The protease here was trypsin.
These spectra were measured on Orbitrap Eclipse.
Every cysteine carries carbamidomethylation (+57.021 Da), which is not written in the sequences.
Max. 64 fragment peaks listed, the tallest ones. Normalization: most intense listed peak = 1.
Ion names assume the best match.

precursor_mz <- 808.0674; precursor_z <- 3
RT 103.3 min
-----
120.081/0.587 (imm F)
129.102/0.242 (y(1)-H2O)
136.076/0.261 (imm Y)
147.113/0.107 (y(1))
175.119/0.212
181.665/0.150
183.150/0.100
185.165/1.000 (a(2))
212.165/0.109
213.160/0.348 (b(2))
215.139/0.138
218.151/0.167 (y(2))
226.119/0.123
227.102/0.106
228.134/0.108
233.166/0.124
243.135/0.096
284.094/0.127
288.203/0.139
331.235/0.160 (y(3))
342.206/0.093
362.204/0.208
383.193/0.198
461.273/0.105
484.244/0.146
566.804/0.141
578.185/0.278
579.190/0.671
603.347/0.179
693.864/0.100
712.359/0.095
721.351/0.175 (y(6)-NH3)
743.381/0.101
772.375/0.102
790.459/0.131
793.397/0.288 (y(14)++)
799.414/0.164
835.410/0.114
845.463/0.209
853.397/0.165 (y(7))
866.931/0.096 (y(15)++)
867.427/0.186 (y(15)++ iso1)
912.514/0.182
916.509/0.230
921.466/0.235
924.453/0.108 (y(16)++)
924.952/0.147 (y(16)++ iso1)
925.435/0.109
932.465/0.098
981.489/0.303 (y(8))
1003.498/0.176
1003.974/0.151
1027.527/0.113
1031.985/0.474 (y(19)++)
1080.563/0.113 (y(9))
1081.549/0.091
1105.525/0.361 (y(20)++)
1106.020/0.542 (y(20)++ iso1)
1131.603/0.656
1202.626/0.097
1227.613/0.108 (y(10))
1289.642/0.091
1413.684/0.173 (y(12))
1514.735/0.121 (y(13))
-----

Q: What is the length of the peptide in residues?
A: Number of residues: 22.

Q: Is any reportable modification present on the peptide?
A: No, nothing to report.

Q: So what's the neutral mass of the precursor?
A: The value is 2421.180 Da, the product of (m/z − 1.00728) and 3.

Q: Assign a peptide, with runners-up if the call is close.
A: VLFGGTDFATGEFVKDEYDLAK
Reliability: near certain